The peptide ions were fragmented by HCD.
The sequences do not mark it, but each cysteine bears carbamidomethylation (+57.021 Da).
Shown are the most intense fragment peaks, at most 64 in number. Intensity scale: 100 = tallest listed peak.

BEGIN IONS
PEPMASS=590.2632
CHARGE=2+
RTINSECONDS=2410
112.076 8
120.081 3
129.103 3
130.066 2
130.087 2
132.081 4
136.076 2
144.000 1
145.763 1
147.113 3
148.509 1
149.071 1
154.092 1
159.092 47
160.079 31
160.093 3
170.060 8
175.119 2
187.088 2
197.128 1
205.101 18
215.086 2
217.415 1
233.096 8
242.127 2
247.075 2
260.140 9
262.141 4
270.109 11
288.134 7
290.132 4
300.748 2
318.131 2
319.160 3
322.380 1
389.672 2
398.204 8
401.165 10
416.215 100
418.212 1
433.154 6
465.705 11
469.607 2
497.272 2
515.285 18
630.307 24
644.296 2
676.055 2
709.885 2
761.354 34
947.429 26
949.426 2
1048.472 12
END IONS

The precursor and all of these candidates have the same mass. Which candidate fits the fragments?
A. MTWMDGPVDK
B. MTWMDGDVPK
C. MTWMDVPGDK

Which one? C, MTWMDVPGDK. The b and y ions that match come to 8 for A, 7 for B and 10 for C.

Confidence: 99%
Ions assigned: 416.215 y4+, 159.092 imm. W, 761.354 y7+, 947.429 y8+, 630.307 y6+, 205.101 a2+, 515.285 y5+, 1048.472 y9+, 465.705 y8-NH3++, 270.109 internal PGD, 401.165 b3-H2O+, 260.140 internal TW-CO, 233.096 b2+, 398.204 y4-H2O+, 288.134 internal TW, 433.154 internal WMD, 262.141 y2+, 129.103 y1-H2O+, 319.160 y3+, 160.093 imm. W isotope, 147.113 y1+, 215.086 b2-H2O+, 497.272 y5-H2O+, 130.087 y1-NH3+, 247.075 internal MD, 197.128 internal VP